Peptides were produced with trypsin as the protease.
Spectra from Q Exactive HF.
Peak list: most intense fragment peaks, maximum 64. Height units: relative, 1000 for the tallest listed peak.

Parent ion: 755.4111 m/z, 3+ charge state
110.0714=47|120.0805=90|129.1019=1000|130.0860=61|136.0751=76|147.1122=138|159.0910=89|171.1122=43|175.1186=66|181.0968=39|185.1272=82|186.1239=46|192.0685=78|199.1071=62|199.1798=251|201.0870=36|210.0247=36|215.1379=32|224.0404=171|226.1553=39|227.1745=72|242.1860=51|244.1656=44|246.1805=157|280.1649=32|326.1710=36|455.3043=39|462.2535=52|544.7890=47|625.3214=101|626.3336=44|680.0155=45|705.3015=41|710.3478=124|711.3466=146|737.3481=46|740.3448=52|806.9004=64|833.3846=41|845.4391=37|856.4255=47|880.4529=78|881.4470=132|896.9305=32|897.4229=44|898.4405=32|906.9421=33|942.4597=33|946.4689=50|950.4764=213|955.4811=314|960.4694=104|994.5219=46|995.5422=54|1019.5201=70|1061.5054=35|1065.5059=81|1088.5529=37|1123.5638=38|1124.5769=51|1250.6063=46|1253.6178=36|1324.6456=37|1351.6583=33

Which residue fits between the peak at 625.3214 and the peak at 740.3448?
The difference is 115.0234, which corresponds to aspartate (D), residue mass 115.0269.

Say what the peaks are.
m/z 147.1122: y1
m/z 246.1805: y2
m/z 462.2535: y4
m/z 625.3214: y5
m/z 740.3448: y6
m/z 950.4764: y8
m/z 1065.5059: y9
m/z 1250.6063: y11
m/z 1351.6583: y12
m/z 806.9004: y15++
m/z 856.4255: y16++
m/z 906.9421: y17++
m/z 955.4811: y18++
m/z 1019.5201: y19++
m/z 680.0155: y19+++
m/z 227.1745: b2
m/z 129.1019: y1-H2O
m/z 130.0860: y1-NH3
m/z 898.4405: y17-NH3++
m/z 946.4689: y18-H2O++
m/z 199.1798: a2
m/z 326.1710: int(DPL)
m/z 705.3015: int(PLDYTD)
m/z 120.0805: immonium F
m/z 136.0751: immonium Y

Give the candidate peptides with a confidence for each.
LIKPTVGGFTGKDPLDYTDVK, high, 99%